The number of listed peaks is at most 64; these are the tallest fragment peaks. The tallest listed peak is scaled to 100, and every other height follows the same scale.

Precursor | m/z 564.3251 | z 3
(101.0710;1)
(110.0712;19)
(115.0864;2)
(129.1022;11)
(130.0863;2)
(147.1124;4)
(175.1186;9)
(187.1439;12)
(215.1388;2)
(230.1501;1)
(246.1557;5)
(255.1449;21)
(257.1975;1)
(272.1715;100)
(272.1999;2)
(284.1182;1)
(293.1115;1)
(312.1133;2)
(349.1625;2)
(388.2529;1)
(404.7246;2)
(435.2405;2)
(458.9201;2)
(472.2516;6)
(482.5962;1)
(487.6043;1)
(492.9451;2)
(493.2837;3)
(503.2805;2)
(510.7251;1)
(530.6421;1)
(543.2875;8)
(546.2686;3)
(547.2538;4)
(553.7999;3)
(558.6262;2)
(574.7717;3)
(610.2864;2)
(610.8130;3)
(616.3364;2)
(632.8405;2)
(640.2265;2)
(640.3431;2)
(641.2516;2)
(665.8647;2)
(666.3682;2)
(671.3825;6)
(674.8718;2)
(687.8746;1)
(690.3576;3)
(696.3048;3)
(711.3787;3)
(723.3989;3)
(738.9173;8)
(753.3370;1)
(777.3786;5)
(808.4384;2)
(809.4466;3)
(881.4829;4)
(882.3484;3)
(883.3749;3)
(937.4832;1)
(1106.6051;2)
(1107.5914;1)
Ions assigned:
imm H 110.0712
a2 187.1439
y1-H2O 129.1022
y14++ 738.9173
y9 881.4829
y1 147.1124
y7 711.3787
y11++ 553.7999
b14++ 723.3989
y12++ 610.8130
y14+++ isotope 493.2837
y14+++ 492.9451
y11 1106.6051
y1-NH3 130.0863
y13++ 674.8718
y13-NH3++ 666.3682
b2 215.1388
y13-H2O++ 665.8647
y5 503.2805
y6 640.3431
y4 388.2529
imm Q 101.0710
y15+++ 530.6421
b13++ 687.8746
Peptide call: TIKKNPQGLAHDAAVK
Assignment confidence: high
Chemical formula: C74H127N23O22 | Cleavages seen: 13 of 15 | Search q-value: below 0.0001 | Precursor neutral mass: 1689.953 Da | Stretches of unproven order: P6-Q7, G8-L9

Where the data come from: This sample is of Akkermansia muciniphila ATCC BAA-835 origin. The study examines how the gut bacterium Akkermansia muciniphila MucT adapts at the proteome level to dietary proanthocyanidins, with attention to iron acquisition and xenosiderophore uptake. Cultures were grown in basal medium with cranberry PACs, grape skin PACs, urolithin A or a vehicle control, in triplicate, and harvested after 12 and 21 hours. Experimental condition: strain: MucT (ATCC BAA-835); material: cells; medium: basal medium; treatment: vehicle control; time: 21 h. Enzymatic digestion was performed using trypsin. Spectra were acquired by HCD fragmentation; the instrument was Orbitrap Exploris 480.